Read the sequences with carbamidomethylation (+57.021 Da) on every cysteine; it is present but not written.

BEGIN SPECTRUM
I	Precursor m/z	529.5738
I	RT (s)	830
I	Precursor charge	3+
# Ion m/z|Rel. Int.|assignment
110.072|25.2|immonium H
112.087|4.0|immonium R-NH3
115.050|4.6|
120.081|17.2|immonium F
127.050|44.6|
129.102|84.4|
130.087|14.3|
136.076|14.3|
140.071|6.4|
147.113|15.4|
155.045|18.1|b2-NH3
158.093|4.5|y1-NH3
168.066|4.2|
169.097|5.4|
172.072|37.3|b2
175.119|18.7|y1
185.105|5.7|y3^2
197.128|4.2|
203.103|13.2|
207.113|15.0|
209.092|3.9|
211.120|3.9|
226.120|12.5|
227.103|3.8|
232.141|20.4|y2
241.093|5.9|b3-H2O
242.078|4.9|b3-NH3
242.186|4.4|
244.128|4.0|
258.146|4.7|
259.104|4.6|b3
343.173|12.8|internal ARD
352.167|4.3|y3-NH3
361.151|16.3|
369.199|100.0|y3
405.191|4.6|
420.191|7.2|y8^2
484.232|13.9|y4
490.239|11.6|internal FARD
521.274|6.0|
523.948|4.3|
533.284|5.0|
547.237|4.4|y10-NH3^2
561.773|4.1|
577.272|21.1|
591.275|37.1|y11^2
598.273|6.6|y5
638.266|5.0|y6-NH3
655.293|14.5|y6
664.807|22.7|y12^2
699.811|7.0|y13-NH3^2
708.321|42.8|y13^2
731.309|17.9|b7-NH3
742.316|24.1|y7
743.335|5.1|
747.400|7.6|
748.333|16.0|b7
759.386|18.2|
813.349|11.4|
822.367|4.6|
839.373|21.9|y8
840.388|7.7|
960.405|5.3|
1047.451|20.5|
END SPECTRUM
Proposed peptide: GNSFARDPSGNDHGR - high, 99%
Formula: C63H95N25O24 | Calculated mass: 1585.6982 Da | Error: +0.9 ppm | Intensity explained: 57% | Bonds covered: 11 of 14 | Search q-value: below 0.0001 | From protein: GH16 domain-containing protein (DPMN_188878, A0A9D4DRI8) | Position in protein: 303-317 | Species: Dreissena polymorpha | Observed mass: 1585.700 Da

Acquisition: The sample material stems from Dreissena polymorpha. The digest was prepared with trypsin. The instrument used was Q Exactive.